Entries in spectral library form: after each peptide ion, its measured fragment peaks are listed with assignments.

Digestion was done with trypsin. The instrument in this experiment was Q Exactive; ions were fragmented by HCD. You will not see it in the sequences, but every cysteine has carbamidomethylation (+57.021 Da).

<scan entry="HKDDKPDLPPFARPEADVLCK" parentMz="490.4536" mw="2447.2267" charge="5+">
<masses>120.081 129.102 130.086 131.118 133.043 136.076 147.113 157.134 213.087 266.161 274.122 289.133 290.115 307.144 311.819 326.171 340.183 349.515 361.186 409.692 418.698 420.228 442.717 461.243 467.226 475.241 496.215 509.770 519.298 523.767 579.802 624.309 640.306 653.334 701.862 787.373 884.427 981.480 983.495 1096.581</masses>
<heights>37 75 29 16 30 12 36 25 28 20 18 17 17 100 20 14 22 14 15 19 33 49 25 25 51 79 18 13 14 19 18 16 25 19 26 29 68 24 19 14</heights>
<assignment>"Imm-F" "y1-H2O" "y1-NH3" "" "Imm-C(cam)" "" "y1" "" "int. PD" "b2" "int. LC" "y2-H2O" "y2-NH3" "y2" "" "int. PDL" "" "b9^3" "b6^2" "b7-H2O^2" "b7^2" "y3" "" "" "" "b8^2" "b4" "" "y4" "b9^2" "y10^2" "b5" "" "y11^2" "y12^2" "" "" "" "" ""</assignment>
</scan>
Assignment confidence: confident, 99%

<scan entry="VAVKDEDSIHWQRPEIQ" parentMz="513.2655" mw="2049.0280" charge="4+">
<masses>120.081 129.102 130.050 130.086 136.076 143.118 147.077 147.113 159.092 171.113 217.082 226.119 227.103 244.130 245.077 294.182 417.704 429.125 447.135 452.737 471.247 486.256 488.201 547.283 642.360 688.318 697.330 697.812 698.342 726.383 753.383 761.362 770.415 826.893 834.400 891.433 939.470 956.496 1093.552 1094.572</masses>
<heights>12 100 30 7 10 54 21 9 11 19 5 6 7 5 6 6 5 5 6 6 5 5 5 10 8 5 12 5 5 6 6 9 20 7 6 6 7 38 21 8</heights>
<assignment>"" "" "y1-NH3" "" "" "a2" "y1" "" "Imm-W" "b2" "int. DE-CO" "" "int. PE" "int. KD" "int. DE" "" "" "" "int. DEDS" "" "int. WQR" "y4" "int. KDED" "y8^2" "y5" "" "" "" "" "" "y6-NH3" "" "y6" "y13^2" "" "" "b9-H2O" "y7" "y8" ""</assignment>
</scan>
Assignment confidence: confident, 99%